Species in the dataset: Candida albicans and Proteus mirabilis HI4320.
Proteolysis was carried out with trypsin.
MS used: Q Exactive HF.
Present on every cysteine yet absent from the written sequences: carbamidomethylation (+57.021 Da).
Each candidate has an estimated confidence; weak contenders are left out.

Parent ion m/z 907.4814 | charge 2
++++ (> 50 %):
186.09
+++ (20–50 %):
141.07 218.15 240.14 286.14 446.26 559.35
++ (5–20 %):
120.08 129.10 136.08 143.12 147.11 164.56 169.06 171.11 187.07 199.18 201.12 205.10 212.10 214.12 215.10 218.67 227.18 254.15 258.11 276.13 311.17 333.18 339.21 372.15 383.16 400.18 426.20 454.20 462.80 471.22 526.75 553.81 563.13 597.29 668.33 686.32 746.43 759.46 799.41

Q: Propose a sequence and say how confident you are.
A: ANVDAVADDLASLILDAK
Conf.: near certain, 99%
Alternative assignments: none in contention

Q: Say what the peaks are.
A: b2 = 186.09; int(VDA) = 286.14; y4 = 446.26; y5 = 559.35; y2 = 218.15; y1-H2O = 129.10; b4 = 400.18; y3 = 333.18; y2-NH3 = 201.12; b2-NH3 = 169.06; b4-NH3 = 383.16; y7 = 759.46; b5-NH3 = 454.20; y1 = 147.11; b5 = 471.22

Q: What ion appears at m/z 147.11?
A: The ion at m/z 147.11 is y1, corresponding to the last residue (K), charge 1+.

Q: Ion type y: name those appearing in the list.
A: y1, y2, y3, y4, y5 and y7.

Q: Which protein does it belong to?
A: Protein FdhE homolog (fdhE, B4F0S1, Proteus mirabilis), residues 270 to 287.